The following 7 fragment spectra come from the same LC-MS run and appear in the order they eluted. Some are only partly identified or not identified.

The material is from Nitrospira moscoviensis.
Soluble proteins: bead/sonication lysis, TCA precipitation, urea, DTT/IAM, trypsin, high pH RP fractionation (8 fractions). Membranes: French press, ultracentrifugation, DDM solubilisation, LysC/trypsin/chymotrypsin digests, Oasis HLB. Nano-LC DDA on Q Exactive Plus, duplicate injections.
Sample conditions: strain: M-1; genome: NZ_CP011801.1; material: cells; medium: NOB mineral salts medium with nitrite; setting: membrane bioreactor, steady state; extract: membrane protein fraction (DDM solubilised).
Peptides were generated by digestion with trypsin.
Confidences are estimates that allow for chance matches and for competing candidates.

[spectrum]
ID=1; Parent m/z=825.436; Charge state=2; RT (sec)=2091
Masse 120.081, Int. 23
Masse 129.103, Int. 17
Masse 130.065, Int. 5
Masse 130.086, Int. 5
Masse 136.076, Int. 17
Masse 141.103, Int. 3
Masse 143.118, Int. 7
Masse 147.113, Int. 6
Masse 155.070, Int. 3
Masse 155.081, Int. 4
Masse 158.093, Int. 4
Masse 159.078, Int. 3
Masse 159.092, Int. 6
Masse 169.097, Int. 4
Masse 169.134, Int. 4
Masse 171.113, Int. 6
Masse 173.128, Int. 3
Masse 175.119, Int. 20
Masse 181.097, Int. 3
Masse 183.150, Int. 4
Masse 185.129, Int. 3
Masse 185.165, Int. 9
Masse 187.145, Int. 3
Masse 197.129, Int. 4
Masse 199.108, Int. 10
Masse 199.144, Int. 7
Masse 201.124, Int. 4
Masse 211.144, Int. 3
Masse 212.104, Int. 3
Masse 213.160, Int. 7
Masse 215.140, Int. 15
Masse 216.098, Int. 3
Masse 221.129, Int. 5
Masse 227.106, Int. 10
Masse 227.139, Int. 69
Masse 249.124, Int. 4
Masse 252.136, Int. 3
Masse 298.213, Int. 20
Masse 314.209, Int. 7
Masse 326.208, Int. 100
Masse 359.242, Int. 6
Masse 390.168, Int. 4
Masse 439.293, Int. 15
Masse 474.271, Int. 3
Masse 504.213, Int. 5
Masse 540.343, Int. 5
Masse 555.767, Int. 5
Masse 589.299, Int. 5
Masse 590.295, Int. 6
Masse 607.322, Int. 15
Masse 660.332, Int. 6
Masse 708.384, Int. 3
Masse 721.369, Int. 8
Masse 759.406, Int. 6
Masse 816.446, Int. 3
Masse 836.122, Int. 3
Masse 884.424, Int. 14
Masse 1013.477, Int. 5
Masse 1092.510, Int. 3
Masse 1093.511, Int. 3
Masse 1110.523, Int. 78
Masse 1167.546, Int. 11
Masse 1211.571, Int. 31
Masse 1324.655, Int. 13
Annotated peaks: y1 175.12, y5 607.32, y6 721.37, y7 884.42, y8 1013.48, y9 1110.52, y9^2+ 555.77, y10 1211.57, y11 1324.66, b2 227.14, b3 326.21, b4 439.29, b5 540.34, y1-NH3 158.09, y5-NH3 590.30, y9-H2O 1092.51, a2 199.14, a3 298.21, int(TP-CO) 171.11, int(TP-H2O) 181.10, int(VI-CO) 185.17, int(IT-CO) 187.15, int(IT-H2O) 197.13, int(TP) 199.11, int(NP) 212.10, int(VI) 213.16, int(IT) 215.14, int(VIT) 314.21, int(PEY) 390.17, int(PEYN) 504.21, imm. Y 136.08, y9-H2O iso1 1093.51
Peptide candidates:
#1 [Formyl]-VVVITPEYNPTAYR (0.90)
Monoisotopic mass: 1648.8461 Da
Neutral mass: 1648.857 Da

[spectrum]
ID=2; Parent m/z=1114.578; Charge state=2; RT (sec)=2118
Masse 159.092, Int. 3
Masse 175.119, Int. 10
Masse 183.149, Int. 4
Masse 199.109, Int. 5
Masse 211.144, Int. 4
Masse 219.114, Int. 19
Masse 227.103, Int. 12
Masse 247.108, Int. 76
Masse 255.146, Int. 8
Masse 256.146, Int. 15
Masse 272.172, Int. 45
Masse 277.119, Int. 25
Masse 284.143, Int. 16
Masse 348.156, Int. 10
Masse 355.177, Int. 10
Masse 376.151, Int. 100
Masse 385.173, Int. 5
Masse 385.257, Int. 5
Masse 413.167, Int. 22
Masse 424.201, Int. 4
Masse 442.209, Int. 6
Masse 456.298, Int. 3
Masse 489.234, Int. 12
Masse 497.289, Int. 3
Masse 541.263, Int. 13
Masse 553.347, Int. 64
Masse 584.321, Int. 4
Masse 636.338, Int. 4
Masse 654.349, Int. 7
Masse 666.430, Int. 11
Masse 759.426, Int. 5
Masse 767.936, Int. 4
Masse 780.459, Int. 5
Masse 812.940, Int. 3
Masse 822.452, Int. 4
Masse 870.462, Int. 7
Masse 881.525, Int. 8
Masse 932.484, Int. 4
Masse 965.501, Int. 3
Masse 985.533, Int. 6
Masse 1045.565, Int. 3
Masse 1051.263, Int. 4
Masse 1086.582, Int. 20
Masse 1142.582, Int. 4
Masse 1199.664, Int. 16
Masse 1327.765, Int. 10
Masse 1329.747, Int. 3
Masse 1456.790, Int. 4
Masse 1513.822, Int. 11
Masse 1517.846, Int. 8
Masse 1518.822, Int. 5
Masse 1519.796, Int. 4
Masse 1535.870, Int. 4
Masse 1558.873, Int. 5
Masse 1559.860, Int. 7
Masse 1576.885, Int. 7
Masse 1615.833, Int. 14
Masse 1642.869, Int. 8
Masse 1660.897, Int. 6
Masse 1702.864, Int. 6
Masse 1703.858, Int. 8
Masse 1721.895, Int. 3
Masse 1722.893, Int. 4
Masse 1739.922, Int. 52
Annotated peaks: y12^2+ 654.35, y16 1615.83, y17 1702.86, imm. W 159.09, y17 iso1 1703.86
Peptide candidates:
#1 GLPWASPGGPYGRPQIGTFTAP at M+1 (0.60)
#2 anything else (0.40)
Neutral mass: 2227.141 Da (M+1 peak)

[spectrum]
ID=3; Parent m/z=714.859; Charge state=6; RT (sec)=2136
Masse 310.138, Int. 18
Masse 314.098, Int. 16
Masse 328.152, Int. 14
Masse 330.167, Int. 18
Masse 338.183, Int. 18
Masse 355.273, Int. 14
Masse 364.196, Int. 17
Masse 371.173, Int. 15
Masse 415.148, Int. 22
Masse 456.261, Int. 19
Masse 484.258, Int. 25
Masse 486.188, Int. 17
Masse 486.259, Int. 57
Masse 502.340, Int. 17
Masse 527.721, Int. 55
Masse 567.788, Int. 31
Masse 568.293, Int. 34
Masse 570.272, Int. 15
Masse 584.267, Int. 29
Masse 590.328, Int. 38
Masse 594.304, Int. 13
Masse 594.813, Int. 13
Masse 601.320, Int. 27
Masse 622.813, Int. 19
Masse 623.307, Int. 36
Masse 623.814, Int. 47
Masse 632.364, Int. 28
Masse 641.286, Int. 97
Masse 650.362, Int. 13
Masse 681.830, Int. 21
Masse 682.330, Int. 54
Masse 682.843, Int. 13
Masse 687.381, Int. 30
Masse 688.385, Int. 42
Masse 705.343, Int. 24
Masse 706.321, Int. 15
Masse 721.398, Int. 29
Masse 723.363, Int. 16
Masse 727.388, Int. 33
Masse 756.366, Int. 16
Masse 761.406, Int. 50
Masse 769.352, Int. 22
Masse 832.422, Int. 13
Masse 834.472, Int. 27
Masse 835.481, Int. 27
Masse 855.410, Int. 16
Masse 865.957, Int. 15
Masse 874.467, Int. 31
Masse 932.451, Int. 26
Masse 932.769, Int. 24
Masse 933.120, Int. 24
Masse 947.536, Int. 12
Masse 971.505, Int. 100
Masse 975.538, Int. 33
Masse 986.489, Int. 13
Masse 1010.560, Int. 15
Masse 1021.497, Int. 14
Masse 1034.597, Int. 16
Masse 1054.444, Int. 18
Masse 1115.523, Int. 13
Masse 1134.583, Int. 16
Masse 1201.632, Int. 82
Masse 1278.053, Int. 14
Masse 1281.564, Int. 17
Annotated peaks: y5 590.33, y6 727.39, y6^2+ 364.20, y7 874.47, y8 971.51, y8^2+ 486.26, y9 1134.58, y9^2+ 567.79, b3 355.27, b4 502.34, b18^2+ 1021.50, b24^3+ 932.45, y10-H2O^2+ 622.81, y10-NH3^2+ 623.31, b6-H2O 688.39, y9^2+ iso1 568.29, y10-NH3^2+ iso1 623.81
Peptide candidates:
#1 KLLFM[Oxidation]GGEIGQGREWAHDHSVEWDLLQYPFHSSLQR at M+1 (0.85)
#2 anything else (0.15)
Monoisotopic mass: 4282.0807 Da
Organism: Nitrospira moscoviensis
Neutral mass: 4283.110 Da (M+1 peak)

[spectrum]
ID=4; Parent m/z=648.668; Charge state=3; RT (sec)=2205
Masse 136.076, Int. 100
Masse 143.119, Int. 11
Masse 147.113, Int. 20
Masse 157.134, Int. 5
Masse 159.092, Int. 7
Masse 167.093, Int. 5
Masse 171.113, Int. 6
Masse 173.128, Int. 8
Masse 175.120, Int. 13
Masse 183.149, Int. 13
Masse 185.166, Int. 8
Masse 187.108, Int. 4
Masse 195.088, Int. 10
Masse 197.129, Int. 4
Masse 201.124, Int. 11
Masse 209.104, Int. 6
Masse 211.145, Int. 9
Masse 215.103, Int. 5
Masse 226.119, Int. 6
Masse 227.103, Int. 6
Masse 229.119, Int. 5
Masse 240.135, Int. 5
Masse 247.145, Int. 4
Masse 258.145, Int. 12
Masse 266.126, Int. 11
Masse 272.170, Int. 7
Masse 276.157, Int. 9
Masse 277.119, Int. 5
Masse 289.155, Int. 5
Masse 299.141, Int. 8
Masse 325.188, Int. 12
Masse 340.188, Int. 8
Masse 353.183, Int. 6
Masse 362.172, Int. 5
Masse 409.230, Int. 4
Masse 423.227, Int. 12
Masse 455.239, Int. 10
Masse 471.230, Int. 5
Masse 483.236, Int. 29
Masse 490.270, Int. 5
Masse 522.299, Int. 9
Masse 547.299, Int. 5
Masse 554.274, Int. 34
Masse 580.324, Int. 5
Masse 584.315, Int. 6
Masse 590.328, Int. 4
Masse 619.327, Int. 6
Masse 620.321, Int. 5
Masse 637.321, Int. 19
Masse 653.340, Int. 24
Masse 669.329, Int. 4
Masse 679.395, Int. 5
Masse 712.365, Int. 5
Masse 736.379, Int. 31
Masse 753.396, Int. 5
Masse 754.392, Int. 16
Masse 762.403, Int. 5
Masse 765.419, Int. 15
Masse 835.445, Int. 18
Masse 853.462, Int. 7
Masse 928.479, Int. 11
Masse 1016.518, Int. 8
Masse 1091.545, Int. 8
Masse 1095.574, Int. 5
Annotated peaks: y1 147.11, y2 276.16, y3 423.23, y4 522.30, y5 637.32, y6 765.42, y7 928.48, y8 1091.55, b2 289.16, b4 483.24, b5 554.27, b6 653.34, b7 754.39, b8 853.46, b9 1016.52, y2-H2O 258.15, b7-H2O 736.38, b8-H2O 835.45, a4 455.24, int(AV-CO) 143.12, int(GH-CO) 167.09, int(AV) 171.11, int(VT-CO) 173.13, int(DV-CO) 187.11, int(GH) 195.09, int(VT) 201.12, int(HA) 209.10, int(DV) 215.10, int(VF) 247.15, int(GHA) 266.13, int(FE) 277.12, int(DVF) 362.17, int(KDVF) 490.27, imm. Y 136.08
Peptide candidates:
#1 [Formyl]-IFGHAVTVYYKDVFEK (0.85)
#2 anything else (0.15)
Monoisotopic mass: 1942.9829 Da
Organism: Nitrospira moscoviensis
Neutral mass: 1942.982 Da

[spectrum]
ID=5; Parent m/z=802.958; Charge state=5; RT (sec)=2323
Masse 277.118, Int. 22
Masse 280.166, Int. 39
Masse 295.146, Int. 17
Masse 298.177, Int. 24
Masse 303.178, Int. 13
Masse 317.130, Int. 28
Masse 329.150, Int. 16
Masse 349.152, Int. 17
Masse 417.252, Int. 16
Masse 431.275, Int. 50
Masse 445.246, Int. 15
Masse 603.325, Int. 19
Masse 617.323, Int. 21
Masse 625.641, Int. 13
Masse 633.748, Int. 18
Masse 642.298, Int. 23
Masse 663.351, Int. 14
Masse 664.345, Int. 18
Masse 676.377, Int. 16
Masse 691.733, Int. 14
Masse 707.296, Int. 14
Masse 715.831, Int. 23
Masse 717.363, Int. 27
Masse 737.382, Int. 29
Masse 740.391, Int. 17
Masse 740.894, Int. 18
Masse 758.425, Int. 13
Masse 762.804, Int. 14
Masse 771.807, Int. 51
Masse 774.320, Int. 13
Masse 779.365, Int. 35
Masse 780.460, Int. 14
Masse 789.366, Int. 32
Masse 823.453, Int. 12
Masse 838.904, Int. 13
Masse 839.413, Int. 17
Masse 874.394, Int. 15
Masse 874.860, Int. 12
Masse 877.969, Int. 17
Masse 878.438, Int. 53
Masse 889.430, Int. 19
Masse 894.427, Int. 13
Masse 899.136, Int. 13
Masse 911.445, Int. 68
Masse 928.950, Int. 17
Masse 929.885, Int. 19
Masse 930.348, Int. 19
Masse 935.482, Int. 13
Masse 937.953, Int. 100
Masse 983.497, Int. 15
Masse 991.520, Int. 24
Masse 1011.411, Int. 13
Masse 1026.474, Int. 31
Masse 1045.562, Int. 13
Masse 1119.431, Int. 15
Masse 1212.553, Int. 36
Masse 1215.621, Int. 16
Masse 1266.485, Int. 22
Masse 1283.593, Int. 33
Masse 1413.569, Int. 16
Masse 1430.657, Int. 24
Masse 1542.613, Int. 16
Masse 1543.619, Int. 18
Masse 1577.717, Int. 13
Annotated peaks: y4 431.28, y6 603.33, y7 717.36, y9 911.45, y10 1026.47, y11 1212.55, y12 1283.59, y12^2+ 642.30, y13 1430.66, y13^2+ 715.83, y14 1577.72, y14^2+ 789.37, y15^2+ 838.90, y16^2+ 889.43, y17^2+ 937.95, y17^3+ 625.64, y21^3+ 779.37, b6 774.32, b9 1119.43, b10 1266.49, b10^2+ 633.75, b11 1413.57, b11^2+ 707.30, b12 1542.61, b12^2+ 771.81, b16^2+ 1011.41, y9-NH3 894.43, y17-H2O^2+ 928.95, b12-H2O^2+ 762.80, int(FE) 277.12, int(PTV-H2O) 280.17, int(FF) 295.15, int(PTV) 298.18, int(MGQ) 317.13, int(GQY) 349.15, int(PTVF) 445.25, int(PTVFFA) 663.35, y15^2+ iso1 839.41, b12 iso1 1543.62
Peptide candidates:
#1 KDHDYDEDTFFEMGQYIPTVFFAWDGHNGDAGRK at M+2 (0.80)
#2 KDHDYDEDTFFEMGQ[Deamidated]YIPTVFFAWDGHNGDAGRK at M+1 (0.15)
Organism: Nitrospira moscoviensis
Neutral mass: 4009.754 Da (M+2 peak)

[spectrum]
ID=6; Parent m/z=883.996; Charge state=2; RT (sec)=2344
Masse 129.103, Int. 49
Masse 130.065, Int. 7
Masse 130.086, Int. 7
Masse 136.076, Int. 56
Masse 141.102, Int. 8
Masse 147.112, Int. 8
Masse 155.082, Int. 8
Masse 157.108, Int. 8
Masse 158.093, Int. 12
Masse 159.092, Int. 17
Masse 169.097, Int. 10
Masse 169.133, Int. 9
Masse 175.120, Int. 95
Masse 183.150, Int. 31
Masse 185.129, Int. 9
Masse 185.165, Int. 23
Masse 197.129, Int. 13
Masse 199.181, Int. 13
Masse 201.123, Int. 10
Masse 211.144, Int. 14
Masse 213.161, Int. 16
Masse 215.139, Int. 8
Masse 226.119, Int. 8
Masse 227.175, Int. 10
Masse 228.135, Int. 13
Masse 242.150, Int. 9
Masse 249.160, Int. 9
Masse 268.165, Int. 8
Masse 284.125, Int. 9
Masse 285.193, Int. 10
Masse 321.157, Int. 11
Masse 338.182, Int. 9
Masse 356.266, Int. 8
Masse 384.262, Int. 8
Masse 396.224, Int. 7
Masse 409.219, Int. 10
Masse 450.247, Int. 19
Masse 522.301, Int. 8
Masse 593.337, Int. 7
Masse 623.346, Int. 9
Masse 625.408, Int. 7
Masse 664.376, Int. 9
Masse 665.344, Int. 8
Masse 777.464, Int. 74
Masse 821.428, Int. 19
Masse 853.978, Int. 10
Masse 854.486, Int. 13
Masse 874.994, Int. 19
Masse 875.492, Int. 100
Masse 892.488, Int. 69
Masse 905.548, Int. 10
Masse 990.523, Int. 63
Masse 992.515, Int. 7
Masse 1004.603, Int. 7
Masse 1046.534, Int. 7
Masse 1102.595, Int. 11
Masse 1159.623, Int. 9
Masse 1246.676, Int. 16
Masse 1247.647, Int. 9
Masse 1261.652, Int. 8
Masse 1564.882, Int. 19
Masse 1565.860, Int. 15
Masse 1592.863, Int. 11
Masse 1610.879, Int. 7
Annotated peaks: y1 175.12, y2 338.18, y3 409.22, y4 522.30, y5 593.34, y6 664.38, y7 777.46, y8 892.49, b3 285.19, b4 384.26, b6 625.41, b8 875.49, b9 990.52, b12^2+ 623.35, b15 1592.86, y1-H2O 157.11, y1-NH3 158.09, y2-NH3 321.16, b2-NH3 169.10, b3-NH3 268.17, a4 356.27, parent-H2O^2+ 874.99, int(LA) 185.13, int(IL-CO) 199.18, int(IL) 227.18, int(VQ) 228.14, int(QI) 242.15, imm. Y 136.08
Peptide candidates:
#1 KGVVQILDDLAALAYR + a sodium ion in place of a proton (+21.982 Da) (site open) (0.90)
Organism: Nitrospira moscoviensis
Neutral mass: 1765.977 Da

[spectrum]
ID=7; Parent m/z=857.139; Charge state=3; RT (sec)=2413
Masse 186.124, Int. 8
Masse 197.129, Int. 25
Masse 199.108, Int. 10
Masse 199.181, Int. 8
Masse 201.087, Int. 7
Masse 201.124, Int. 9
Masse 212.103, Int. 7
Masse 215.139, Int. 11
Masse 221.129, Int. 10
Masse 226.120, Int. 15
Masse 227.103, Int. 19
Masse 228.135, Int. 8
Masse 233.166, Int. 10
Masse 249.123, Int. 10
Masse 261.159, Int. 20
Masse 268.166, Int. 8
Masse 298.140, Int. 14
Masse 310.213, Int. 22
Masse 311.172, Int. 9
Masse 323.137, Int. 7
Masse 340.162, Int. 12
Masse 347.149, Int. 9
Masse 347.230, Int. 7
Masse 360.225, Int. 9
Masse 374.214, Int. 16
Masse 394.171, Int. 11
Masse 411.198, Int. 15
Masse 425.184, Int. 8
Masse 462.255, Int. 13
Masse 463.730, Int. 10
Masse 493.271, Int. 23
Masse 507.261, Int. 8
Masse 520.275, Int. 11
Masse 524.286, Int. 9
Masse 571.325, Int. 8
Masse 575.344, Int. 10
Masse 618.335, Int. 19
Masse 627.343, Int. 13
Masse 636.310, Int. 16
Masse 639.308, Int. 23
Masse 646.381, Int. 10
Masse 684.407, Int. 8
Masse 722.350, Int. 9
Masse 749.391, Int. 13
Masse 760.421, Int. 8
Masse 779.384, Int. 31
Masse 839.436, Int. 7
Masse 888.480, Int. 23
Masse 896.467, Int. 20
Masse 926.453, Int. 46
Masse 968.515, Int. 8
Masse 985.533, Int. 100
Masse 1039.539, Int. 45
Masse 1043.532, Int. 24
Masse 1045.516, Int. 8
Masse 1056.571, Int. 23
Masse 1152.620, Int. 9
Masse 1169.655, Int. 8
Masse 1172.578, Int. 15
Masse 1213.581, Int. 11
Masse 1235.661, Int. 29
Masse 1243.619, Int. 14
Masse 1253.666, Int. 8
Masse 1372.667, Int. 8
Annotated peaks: y3 347.23, y4 462.26, y5 575.34, y6 646.38, y7 760.42, y9 888.48, y10 985.53, y10^2+ 493.27, y11 1056.57, y12 1169.66, b7 779.38, b8 926.45, b8^2+ 463.73, b9 1039.54, b9^2+ 520.28, b10 1152.62, b11 1253.67, b11^2+ 627.34, y10-NH3 968.52, b11-H2O 1235.66, b11-H2O^2+ 618.34, int(GK) 186.12, int(IT-H2O) 197.13, int(TV) 201.12, int(IT) 215.14, int(TF-CO) 221.13, int(APG) 226.12, int(FL-CO) 233.17, int(TF) 249.12, int(FL) 261.16, int(PGAN) 340.16, int(PGANA) 411.20, int(PGANAL) 524.29
Peptide candidates:
#1 WNGKPN[Ammonia-loss]VFLITFLAPGANALDTVK (0.50)
#2 WN[Ammonia-loss]GKPNVFLITFLAPGANALDTVK (0.20)
#3 anything else (0.30)
Neutral mass: 2568.395 Da